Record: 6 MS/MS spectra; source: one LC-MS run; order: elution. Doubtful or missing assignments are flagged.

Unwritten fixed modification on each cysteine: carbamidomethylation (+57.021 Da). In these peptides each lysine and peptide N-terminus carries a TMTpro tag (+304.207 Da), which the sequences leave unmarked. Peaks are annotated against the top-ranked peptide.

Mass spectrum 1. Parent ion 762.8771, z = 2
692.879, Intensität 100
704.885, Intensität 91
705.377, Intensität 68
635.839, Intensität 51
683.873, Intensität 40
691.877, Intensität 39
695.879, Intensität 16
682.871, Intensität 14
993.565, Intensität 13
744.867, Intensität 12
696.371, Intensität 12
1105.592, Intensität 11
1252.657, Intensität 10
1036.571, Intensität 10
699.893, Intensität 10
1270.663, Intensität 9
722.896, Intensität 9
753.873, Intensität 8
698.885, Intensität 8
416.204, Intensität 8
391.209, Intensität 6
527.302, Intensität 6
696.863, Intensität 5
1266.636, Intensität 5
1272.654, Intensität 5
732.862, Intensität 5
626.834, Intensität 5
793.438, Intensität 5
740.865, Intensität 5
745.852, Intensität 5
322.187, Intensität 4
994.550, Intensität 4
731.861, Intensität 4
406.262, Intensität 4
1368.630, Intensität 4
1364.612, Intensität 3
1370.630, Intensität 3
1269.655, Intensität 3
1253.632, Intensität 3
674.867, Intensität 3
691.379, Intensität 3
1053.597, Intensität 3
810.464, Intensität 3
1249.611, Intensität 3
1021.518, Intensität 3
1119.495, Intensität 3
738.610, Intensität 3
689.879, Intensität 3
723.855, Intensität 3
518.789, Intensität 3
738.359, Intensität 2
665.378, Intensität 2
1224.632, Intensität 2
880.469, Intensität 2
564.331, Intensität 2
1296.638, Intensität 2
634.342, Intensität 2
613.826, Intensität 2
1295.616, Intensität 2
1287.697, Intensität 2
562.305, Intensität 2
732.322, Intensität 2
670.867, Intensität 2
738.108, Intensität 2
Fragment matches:
322.187,y2
732.322,y5
1119.495,y9
406.262,b1
564.331,b3
665.378,b4
793.438,b5
880.469,b6
1036.571,b7
518.789,b7++
391.209,y3-H3PO4
634.342,y5-H3PO4
1021.518,y9-H3PO4
1105.592,b8-H3PO4
1252.657,b9-H3PO4
626.834,b9-H3PO4++
753.873,p-H2O++
Sequences that fit: {"TGTTQSRS[+79.9663]FR": 0.90}

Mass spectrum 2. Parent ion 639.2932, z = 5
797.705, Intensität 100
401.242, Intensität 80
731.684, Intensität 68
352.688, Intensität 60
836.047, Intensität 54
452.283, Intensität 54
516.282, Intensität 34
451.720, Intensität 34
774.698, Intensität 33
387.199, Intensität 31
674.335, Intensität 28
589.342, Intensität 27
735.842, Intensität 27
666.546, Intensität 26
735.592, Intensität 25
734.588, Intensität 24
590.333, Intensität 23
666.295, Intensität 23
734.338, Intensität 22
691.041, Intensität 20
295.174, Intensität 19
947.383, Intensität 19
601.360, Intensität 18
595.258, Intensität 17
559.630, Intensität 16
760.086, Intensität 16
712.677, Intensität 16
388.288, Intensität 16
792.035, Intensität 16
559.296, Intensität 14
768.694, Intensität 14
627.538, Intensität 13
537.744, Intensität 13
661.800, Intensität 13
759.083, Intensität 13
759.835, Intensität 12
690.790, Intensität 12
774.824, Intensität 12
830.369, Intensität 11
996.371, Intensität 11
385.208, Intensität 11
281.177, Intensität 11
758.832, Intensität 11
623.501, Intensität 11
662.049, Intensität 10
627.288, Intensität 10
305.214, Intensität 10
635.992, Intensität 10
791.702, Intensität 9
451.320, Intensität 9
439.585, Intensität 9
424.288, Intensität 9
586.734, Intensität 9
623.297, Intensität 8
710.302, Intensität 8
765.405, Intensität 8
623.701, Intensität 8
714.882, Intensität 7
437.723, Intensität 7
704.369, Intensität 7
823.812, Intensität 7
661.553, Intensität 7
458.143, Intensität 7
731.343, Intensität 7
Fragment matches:
451.320,y1
601.360,y6++
401.242,y6+++
439.585,y7+++
516.282,y9+++
559.296,y10+++
635.992,y12+++
674.335,y13+++
712.677,y14+++
731.684,y15+++
774.698,y16+++
830.369,y17+++
452.283,b1
589.342,b2
295.174,b2++
704.369,b3
352.688,b3++
586.734,b7++
823.812,b11++
996.371,b14++
714.882,y8-NH3++
765.405,y9-NH3++
387.199,b4-H3PO4++
451.720,b5-H3PO4++
537.744,b7-H3PO4++
595.258,b8-H3PO4++
710.302,b10-H3PO4++
774.824,b11-H3PO4++
947.383,b14-H3PO4++
424.288,a1
305.214,cleaved tag
559.630,y10+++ M+1
Sequences that fit: {"FHDS[+79.9663]EGDDTEETEDYRQFRK": 0.99}

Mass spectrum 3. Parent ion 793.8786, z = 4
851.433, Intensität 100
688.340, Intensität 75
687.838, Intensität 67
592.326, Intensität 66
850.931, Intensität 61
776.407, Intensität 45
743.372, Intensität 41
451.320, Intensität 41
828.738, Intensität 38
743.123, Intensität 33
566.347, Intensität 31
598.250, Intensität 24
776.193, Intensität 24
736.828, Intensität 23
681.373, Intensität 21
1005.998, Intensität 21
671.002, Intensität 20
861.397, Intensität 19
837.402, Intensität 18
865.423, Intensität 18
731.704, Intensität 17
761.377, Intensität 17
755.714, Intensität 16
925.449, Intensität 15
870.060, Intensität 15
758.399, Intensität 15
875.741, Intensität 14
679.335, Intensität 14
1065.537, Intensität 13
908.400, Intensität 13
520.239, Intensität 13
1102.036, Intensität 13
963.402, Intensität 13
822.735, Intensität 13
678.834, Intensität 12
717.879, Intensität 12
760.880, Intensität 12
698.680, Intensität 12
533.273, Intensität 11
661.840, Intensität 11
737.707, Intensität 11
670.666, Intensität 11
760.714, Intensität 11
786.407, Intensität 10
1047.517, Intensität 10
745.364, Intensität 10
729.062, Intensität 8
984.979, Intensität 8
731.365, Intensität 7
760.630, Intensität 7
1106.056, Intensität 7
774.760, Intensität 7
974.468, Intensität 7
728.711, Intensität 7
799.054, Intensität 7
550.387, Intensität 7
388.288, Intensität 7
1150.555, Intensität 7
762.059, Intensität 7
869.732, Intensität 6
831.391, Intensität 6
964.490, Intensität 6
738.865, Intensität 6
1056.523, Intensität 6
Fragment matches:
451.320,y1
566.347,y2
681.373,y3
963.402,y5
736.828,y10++
592.326,b3
776.407,b5
717.879,b11++
786.407,b12++
850.931,b13++
670.666,b16+++
831.391,b20+++
869.732,b21+++
865.423,y5-H3PO4
964.490,y6-H3PO4
1065.537,y7-H3PO4
533.273,y7-H3PO4++
687.838,y10-H3PO4++
758.399,b5-H2O
671.002,b16+++ M+1
688.340,y10-H3PO4++ M+1
851.433,b13++ M+1
870.060,b21+++ M+1
Sequences that fit: {"TGEPSPPHDVLHEPPDTVS[+79.9663]DDDK": 0.99}

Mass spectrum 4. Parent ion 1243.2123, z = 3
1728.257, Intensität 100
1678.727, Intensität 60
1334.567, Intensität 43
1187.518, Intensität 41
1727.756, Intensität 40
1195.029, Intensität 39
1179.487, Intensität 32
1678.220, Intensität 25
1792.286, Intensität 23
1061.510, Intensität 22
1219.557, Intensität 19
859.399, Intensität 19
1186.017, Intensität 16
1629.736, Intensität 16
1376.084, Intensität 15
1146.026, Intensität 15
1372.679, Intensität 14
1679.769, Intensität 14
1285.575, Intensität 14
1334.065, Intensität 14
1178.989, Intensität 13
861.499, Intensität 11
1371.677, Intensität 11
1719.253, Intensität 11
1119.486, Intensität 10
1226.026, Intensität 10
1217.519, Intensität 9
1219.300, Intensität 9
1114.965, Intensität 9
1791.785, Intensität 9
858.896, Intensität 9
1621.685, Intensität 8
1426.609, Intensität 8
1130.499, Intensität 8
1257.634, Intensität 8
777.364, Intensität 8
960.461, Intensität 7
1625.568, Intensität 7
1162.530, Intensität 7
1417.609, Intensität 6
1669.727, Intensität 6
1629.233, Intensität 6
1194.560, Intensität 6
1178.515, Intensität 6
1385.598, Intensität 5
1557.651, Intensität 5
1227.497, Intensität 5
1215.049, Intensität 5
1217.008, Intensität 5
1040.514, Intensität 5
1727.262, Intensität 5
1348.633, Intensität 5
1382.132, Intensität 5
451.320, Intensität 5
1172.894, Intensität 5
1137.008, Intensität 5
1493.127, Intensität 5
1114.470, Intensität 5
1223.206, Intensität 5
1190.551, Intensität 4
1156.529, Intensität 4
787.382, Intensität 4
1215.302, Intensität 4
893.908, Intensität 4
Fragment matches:
960.461,y8
1061.510,y9
1257.634,y11
1371.677,y12
777.364,b11++
1114.470,b16++
1178.989,b17++
1334.065,b20++
1727.262,b27++
1227.497,b18-NH3++
1376.084,b21-NH3++
1426.609,b22-NH3++
1114.965,b16++ M+1
1179.487,b17++ M+1
1334.567,b20++ M+1
1372.679,y12 M+1
Sequences that fit: {"GSSYQVM[+15.9949]DHLDY[+79.9663]STNEENPVTTDEQIVQQ": 0.35, "GSSYQVM[+15.9949]DHLDYS[+79.9663]TNEENPVTTDEQIVQQ": 0.30, "GSSY[+79.9663]QVM[+15.9949]DHLDYSTNEENPVTTDEQIVQQ": 0.15, "GSSYQVM[+15.9949]DHLDYST[+79.9663]NEENPVTTDEQIVQQ": 0.10}
The doubt is over which residue is modified.

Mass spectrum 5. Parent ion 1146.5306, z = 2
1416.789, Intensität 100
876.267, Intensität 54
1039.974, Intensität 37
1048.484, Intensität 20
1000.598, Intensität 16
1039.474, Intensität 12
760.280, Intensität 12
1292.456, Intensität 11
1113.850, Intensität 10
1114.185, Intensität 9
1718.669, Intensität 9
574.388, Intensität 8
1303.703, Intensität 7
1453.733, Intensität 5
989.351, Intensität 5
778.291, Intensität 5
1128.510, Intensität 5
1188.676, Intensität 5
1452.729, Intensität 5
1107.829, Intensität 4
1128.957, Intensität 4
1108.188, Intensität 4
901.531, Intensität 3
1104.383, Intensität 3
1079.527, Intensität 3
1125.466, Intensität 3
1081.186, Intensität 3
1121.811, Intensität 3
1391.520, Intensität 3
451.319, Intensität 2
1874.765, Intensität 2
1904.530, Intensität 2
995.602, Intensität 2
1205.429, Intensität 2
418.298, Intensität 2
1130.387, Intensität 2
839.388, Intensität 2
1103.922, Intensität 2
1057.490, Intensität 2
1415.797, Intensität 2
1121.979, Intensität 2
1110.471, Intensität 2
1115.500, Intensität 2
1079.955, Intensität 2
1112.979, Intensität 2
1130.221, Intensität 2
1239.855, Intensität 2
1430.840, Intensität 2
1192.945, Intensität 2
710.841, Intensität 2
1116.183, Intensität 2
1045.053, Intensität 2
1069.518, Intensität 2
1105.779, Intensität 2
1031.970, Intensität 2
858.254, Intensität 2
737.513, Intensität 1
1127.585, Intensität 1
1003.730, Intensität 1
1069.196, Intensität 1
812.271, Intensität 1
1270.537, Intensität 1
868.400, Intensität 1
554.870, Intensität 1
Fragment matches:
876.267,y7
989.351,y8
1104.383,y9
1205.429,y10
1292.456,y11
1391.520,y12
1718.669,y15
1874.765,y17
418.298,b1
574.388,b3
901.531,b6
1000.598,b7
1188.676,b9
1303.703,b10
1416.789,b11
778.291,y7-H3PO4
812.271,y7-CH4SO
858.254,y7-H2O
Sequences that fit: {"LGVPTEVSTDIPEM[+15.9949]DTST[+79.9663]": 0.45, "LGVPTEVSTDIPEM[+15.9949]DTS[+79.9663]T": 0.30, "LGVPTEVSTDIPEM[+15.9949]DT[+79.9663]ST": 0.10}
The doubt is over which residue is modified.

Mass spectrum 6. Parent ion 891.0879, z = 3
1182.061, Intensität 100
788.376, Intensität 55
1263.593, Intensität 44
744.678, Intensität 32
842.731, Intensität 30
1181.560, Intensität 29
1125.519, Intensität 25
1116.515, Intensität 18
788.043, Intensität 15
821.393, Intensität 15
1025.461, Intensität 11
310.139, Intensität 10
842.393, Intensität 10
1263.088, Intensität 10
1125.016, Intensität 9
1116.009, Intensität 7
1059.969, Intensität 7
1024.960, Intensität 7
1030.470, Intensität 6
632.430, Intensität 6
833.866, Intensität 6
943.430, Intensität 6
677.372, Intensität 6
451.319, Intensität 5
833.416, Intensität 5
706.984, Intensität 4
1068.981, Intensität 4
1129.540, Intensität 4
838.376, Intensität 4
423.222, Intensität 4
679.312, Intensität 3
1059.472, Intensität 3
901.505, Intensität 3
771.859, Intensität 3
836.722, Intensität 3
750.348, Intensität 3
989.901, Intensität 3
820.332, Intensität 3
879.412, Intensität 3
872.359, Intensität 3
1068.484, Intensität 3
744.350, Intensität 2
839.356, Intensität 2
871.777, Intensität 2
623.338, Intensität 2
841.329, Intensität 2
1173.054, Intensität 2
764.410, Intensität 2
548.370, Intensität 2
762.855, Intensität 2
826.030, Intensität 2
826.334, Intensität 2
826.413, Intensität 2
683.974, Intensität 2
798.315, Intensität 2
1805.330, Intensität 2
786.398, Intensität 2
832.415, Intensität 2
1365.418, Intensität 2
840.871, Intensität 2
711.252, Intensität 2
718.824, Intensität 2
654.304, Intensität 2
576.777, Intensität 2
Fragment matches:
310.139,y2
423.222,y3
623.338,y5
786.398,y6
1030.470,y8
1129.540,y9
901.505,b5
771.859,b10++
821.393,b11++
943.430,b13++
1024.960,b14++
1068.484,b15++
1125.016,b16++
1181.560,b17++
1263.088,b18++
762.855,b10-H2O++
1059.472,b15-H2O++
1059.969,b15-NH3++
1116.009,b16-H2O++
1173.054,b17-NH3++
1025.461,b14++ M+1
1068.981,b15++ M+1
1116.515,b16-H2O++ M+1
Sequences that fit: {"RIPDDPDY[+79.9663]SVVEDYSLLYQ": 0.95}

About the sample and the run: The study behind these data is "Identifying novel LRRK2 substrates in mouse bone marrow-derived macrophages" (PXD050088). The sample is from Mus musculus. Sample conditions: material: bone marrow-derived macrophages. Proteins were digested with trypsin. Note that the data were acquired on Orbitrap Eclipse with CID fragmentation.